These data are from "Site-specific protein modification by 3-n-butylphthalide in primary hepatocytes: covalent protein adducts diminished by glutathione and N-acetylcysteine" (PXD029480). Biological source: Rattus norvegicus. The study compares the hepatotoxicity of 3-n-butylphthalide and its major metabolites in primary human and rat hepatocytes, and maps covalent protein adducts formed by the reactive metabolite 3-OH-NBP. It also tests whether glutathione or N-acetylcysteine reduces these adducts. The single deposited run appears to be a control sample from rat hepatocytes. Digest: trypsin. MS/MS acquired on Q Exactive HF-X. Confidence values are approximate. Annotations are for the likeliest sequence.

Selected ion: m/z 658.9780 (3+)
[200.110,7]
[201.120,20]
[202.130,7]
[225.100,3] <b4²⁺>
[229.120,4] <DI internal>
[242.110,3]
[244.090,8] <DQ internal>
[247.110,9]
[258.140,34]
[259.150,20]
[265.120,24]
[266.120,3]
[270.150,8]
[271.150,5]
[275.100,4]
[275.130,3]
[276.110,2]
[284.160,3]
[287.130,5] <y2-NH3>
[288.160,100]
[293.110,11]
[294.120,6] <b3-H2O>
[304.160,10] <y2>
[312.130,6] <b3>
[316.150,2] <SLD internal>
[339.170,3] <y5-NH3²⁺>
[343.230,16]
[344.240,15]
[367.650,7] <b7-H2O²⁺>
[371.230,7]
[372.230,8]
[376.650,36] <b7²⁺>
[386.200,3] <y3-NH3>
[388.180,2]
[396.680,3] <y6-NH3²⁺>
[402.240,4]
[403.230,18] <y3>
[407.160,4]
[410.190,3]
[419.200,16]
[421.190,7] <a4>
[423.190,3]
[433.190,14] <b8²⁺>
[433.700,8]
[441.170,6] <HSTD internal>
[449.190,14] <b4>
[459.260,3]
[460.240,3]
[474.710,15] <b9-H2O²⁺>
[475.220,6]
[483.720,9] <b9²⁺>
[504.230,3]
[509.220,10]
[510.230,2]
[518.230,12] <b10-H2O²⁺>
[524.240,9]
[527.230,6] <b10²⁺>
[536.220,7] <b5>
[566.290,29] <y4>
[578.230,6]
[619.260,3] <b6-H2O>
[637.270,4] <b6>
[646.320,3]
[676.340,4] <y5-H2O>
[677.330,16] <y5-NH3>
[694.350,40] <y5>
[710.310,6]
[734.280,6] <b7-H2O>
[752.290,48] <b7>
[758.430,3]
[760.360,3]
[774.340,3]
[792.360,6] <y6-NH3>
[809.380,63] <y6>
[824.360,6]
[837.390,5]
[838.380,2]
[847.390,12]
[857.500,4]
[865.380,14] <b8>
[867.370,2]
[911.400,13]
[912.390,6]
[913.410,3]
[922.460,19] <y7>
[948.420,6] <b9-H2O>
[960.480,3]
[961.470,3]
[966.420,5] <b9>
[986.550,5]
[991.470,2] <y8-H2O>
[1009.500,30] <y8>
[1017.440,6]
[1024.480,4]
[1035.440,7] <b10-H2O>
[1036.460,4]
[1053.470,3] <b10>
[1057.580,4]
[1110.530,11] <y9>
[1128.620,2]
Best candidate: SSHHSTDITSLDQYVER
Match confidence: 0.99
Also possible: none in contention
Molecular formula: C82H127N25O32
Calculated mass: 1973.9079 Da
Bond coverage: 13 of 16
Observed mass: 1973.912 Da
Peptide ends: one end was not made by the enzyme